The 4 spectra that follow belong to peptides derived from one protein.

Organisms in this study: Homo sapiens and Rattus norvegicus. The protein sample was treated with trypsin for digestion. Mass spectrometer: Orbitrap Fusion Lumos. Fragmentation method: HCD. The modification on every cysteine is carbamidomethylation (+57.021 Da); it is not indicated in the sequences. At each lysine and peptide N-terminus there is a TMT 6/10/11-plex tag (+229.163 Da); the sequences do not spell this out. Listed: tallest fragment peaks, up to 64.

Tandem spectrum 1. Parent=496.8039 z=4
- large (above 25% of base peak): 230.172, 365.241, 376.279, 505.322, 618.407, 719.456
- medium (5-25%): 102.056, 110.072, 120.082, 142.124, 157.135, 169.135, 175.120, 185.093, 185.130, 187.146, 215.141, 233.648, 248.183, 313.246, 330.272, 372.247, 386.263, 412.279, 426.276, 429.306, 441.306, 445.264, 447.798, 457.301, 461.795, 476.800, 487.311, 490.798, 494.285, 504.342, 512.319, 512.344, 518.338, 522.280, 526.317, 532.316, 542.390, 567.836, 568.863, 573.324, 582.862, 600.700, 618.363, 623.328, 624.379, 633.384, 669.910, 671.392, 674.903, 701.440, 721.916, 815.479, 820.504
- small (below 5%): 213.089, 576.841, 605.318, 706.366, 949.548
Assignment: LAKTYETTLEK, probability 99%
Peak labels:
- imm(E), 102.056
- tag ion, 230.172
- y1, 376.279
- y2-18, 487.311
- y2, 505.322
- b5^2+, 518.338
- b6^2+, 582.862
- y3, 618.407
- b7-18^2+, 624.379
- b7^2+, 633.384
- b8-18^2+, 674.903
- y4-18, 701.440
- y4, 719.456
- y5, 820.504
- y6, 949.548

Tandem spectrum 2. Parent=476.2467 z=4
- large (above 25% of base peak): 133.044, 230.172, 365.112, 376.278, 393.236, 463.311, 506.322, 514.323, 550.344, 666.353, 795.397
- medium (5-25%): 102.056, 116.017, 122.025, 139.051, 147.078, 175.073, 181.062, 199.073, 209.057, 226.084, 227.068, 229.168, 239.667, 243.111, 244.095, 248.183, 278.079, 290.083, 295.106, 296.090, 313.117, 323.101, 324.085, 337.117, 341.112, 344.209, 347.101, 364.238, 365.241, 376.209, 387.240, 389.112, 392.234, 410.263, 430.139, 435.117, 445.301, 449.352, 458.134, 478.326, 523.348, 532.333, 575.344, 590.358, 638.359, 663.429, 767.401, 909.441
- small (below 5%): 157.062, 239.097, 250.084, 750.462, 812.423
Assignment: YICENQDSISSK, probability 99%
Peak labels:
- imm(E), 102.056
- imm(C(cam)), 133.044
- int SS-28, 147.078
- int SS-18, 157.062
- int SS, 175.073
- int EN-18, 226.084
- tag ion, 230.172
- int NQ, 243.111
- int EN, 244.095
- int CE, 290.083
- a1, 365.241
- y1, 376.278
- b1, 393.236
- y2-18, 445.301
- y2, 463.311
- a2, 478.326
- b2, 506.322
- y3-18, 532.333
- y3, 550.344
- a3, 638.359
- y4, 663.429
- b3, 666.353
- y5, 750.462
- a4, 767.401
- b4, 795.397
- b5, 909.441

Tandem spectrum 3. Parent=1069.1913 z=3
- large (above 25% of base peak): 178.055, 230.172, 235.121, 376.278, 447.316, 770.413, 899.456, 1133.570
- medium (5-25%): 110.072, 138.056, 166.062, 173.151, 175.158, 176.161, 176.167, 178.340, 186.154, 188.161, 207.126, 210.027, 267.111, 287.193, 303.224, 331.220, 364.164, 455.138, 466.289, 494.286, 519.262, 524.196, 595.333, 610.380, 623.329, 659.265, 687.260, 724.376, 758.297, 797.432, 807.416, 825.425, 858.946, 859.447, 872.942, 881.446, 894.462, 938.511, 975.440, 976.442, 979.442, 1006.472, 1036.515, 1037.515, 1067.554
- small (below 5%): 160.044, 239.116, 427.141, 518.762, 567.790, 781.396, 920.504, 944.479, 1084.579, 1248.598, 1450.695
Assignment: TYETTLEKCCAAADPHECYAK, probability 99%
Peak labels:
- imm(H), 110.072
- int PH-28, 207.126
- tag ion, 230.172
- int PH, 235.121
- int HE-28, 239.116
- int HE, 267.111
- a1, 303.224
- b1, 331.220
- int PHE, 364.164
- y1, 376.278
- int HEC, 427.141
- y2, 447.316
- a2, 466.289
- b2, 494.286
- y6^2+, 518.762
- y6^2+ iso1, 519.262
- int PHEC, 524.196
- a3, 595.333
- y3, 610.380
- b3, 623.329
- int PHECY, 687.260
- b4, 724.376
- int PHECYA, 758.297
- y4, 770.413
- a5, 797.432
- b5-18, 807.416
- b5, 825.425
- b10^2+, 872.942
- y5-18, 881.446
- y5, 899.456
- b6-18, 920.504
- b6, 938.511
- y6, 1036.515
- b7, 1067.554
- y7, 1133.570
- y8, 1248.598

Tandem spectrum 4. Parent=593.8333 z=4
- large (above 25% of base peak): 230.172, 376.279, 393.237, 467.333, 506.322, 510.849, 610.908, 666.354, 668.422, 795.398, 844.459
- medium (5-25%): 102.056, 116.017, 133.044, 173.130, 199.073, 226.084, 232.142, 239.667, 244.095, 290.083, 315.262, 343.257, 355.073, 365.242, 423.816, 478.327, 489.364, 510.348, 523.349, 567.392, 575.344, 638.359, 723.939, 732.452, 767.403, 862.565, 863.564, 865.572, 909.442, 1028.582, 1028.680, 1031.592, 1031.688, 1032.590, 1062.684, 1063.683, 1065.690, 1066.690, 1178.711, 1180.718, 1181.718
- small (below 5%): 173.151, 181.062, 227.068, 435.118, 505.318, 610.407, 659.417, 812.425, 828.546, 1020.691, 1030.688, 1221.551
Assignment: YICENQDSISSKLK, probability 99%
Peak labels:
- imm(E), 102.056
- imm(C(cam)), 133.044
- int EN-18, 226.084
- tag ion, 230.172
- int EN, 244.095
- int CE, 290.083
- a1, 365.242
- y1, 376.279
- b1, 393.237
- y3^2+, 423.816
- y4^2+, 467.333
- a2, 478.327
- y2, 489.364
- b2, 506.322
- y5^2+, 510.849
- y6^2+, 567.392
- y7^2+, 610.908
- a3, 638.359
- y8-18^2+, 659.417
- b3, 666.354
- y8^2+, 668.422
- y9-17^2+, 723.939
- y9^2+, 732.452
- a4, 767.403
- b4, 795.398
- b5, 909.442
- y5, 1020.691
- b8-18, 1221.551

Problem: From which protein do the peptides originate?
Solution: Albumin (ALB, P02768, Homo sapiens).

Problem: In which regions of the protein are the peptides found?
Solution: YICENQDSISSK (287-298), YICENQDSISSKLK (287-300), LAKTYETTLEK (373-383), TYETTLEKCCAAADPHECYAK (376-396).

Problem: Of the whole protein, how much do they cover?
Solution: In residues: 38 of 609, or 6%.